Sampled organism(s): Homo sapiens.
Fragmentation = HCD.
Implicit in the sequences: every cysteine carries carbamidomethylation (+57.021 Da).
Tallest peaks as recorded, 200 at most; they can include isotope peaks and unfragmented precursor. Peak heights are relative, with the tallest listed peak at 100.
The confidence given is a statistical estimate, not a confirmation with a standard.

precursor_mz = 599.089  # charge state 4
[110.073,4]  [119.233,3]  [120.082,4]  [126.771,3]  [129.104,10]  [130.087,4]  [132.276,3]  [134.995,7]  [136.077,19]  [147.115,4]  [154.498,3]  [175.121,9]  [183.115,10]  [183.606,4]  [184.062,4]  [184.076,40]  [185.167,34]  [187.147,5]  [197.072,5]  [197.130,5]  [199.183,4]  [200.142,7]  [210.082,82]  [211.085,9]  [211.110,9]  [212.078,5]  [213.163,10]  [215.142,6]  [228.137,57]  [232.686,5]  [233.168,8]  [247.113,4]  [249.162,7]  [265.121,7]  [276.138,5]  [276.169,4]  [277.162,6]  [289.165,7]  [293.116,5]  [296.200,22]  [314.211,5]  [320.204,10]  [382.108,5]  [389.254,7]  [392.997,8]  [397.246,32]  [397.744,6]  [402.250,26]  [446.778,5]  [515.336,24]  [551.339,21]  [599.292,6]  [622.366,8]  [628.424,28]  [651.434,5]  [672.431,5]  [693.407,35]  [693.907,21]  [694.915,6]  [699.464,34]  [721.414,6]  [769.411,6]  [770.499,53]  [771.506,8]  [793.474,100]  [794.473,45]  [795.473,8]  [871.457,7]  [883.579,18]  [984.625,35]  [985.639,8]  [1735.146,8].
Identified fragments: 136.08 (Y immonium), 175.12 (y1), 289.17 (y2), 296.20 (VLT-H2O internal), 314.21 (VLT internal), 402.25 (y3), 515.34 (y4), 628.42 (y5), 699.46 (y6), 770.50 (y7), 771.51 (y7 isotope), 883.58 (y8), 984.63 (y9)
First choice: (carb)-GYVYKAASEGKVLTLAALLLNR
ID confidence: very likely
Other possibilities: INIYEVM(ox)KPPAEVVPGHLITR as its M+1 isotope, long shot
Mods: carbamylation on the N-terminus | Elemental formula: C109H181N29O31 | Bonds covered: 9 of 21 | Organism: Homo sapiens | Order taken from the database: G1-L13